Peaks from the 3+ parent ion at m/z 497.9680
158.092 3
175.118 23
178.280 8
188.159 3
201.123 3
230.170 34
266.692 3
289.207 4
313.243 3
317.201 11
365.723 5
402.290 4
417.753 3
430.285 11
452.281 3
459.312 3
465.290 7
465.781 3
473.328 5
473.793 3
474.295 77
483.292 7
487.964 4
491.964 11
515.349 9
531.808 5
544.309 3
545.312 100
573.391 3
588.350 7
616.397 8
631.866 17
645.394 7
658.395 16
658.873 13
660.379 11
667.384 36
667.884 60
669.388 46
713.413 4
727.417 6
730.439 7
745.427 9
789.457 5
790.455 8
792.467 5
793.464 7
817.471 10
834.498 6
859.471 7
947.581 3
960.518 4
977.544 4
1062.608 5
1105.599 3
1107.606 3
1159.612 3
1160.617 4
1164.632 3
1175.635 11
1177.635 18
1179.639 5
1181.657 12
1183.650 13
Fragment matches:
ion	m/z
y1	175.118
y2(2+)	266.692
y5	834.498
y5(2+)	417.753
y6	947.581
y6(2+)	474.295
y7	1062.608
y7(2+)	531.808
y8(2+)	588.350
b1	317.201
b2	430.285
b3	545.312
b4	658.395
b5	745.427
b6	859.471
b7	960.518
y1-17	158.092
y2-17	515.349
y3-17	616.397
y4-17	730.439
y4-17(2+)	365.723
y5-17	817.471
y6-18(2+)	465.290
y6-17(2+)	465.781
b5-18	727.417
a1	289.207
a2	402.290
precursor-18(3+)	491.964
internal-LS	201.123
internal-TK(tmt)	459.312
intact tag	230.170
Potential peptides: {"(tmt)-SLDLSNTK(tmt)R": "99%"}
Theoretical neutral mass: 1490.8822 Da | Intensity explained: 55% | Bonds covered: 8 of 8 | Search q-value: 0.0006 | Measured neutral mass: 1490.882 Da | Peptide ends: one end was not made by the enzyme

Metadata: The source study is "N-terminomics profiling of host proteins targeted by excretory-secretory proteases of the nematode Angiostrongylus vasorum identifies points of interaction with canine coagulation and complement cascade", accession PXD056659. Species listed for the study: Canis lupus familiaris and Angiostrongylus vasorum. Sample details: material: serum; health: healthy; tmt channels: Angiostrongylus vasorum ESP-treated and PBS control, 5 dogs each; extract: post-polymer N-terminal peptides (TAILS). The protein sample was treated with trypsin for digestion. Which instrument and fragmentation? Orbitrap Fusion Lumos and HCD.